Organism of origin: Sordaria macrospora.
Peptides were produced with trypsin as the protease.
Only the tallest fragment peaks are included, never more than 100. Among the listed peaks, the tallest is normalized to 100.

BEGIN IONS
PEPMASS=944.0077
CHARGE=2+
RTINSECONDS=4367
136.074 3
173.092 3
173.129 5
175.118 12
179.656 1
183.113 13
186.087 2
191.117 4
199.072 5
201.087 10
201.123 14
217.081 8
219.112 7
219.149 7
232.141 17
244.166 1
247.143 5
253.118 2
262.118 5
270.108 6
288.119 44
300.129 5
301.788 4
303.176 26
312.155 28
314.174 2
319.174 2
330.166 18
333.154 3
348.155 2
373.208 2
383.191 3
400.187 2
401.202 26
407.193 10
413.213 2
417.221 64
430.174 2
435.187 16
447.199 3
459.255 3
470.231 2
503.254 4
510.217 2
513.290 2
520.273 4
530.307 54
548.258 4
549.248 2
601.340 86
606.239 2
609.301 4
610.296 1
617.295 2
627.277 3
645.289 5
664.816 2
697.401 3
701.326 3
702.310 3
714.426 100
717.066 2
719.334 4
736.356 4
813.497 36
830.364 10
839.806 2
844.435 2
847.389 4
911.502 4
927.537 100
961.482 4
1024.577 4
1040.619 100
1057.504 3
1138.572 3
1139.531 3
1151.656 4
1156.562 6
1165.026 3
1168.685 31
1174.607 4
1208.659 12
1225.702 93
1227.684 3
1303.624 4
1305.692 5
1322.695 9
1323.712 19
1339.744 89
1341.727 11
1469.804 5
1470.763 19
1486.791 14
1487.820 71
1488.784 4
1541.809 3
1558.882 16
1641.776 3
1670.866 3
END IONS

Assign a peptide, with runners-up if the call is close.
ISEAFNGQLNVLALNAGR (confidence 0.99)

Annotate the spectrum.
[(173.09, "int EA-CO"), (173.13, "a2+"), (175.12, "y1+"), (183.11, "b2-H2O+"), (186.09, "int GQ"), (191.12, "int AF-CO"), (199.07, "int SE-H2O"), (201.09, "int EA"), (201.12, "b2+"), (217.08, "int SE"), (219.11, "int AF"), (232.14, "y2+"), (262.12, "int FN"), (270.11, "int SEA-H2O"), (288.12, "int SEA"), (300.13, "int NGQ"), (303.18, "y3+"), (312.16, "b3-H2O+"), (330.17, "b3+"), (333.15, "int AFN"), (348.16, "int EAF"), (373.21, "a4+"), (383.19, "b4-H2O+"), (401.20, "b4+"), (413.21, "int NGQL"), (417.22, "y4+"), (435.19, "int SEAF"), (447.20, "int FNGQ"), (530.31, "y5+"), (601.34, "y6+"), (645.29, "b6-NH3+"), (697.40, "y7-NH3+"), (701.33, "b7-H2O+"), (702.31, "b7-NH3+"), (714.43, "y7+"), (719.33, "b7+"), (813.50, "y8+"), (830.36, "b8-NH3+"), (847.39, "b8+"), (927.54, "y9+"), (1040.62, "y10+"), (1057.50, "b10-NH3+"), (1151.66, "y11-NH3+"), (1156.56, "b11-NH3+"), (1168.69, "y11+"), (1225.70, "y12+"), (1339.74, "y13+")]